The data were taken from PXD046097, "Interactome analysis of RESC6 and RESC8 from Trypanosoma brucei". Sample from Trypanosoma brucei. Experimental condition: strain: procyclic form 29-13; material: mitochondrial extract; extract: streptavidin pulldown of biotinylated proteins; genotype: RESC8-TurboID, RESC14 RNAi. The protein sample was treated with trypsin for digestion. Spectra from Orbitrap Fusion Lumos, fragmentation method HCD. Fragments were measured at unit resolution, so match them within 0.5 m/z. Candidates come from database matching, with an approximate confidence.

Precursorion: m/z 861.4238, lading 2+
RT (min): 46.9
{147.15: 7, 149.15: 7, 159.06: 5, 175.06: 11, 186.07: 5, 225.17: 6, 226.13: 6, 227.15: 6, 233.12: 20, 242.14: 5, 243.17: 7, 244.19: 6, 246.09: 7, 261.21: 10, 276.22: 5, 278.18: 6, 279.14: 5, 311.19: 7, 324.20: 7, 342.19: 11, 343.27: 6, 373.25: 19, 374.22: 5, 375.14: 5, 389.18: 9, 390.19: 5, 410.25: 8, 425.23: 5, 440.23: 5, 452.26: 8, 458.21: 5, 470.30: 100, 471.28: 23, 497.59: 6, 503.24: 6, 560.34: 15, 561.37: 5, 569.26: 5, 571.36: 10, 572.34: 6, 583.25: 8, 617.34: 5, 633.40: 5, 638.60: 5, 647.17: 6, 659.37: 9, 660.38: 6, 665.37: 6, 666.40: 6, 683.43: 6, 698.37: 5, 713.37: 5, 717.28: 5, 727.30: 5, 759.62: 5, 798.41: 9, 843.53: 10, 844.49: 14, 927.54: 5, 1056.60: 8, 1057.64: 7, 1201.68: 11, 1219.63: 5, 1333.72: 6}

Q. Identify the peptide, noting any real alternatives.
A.
1) FLQNYEENLTPPEK [99%]

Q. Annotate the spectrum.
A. y1 = 147.15, y2 = 276.22, y3 = 373.25, y4 = 470.30, y5 = 571.36, y7 = 798.41, y8 = 927.54, y9 = 1056.60, y10 = 1219.63, y11 = 1333.72, b2 = 261.21, b3 = 389.18, b4 = 503.24, y4-18 = 452.26, y10-18 = 1201.68, b2-18 = 243.17, a2 = 233.12, y3 iso1 = 374.22, y4 iso1 = 471.28, y9 iso1 = 1057.64

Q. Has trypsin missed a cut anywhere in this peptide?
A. No site was missed.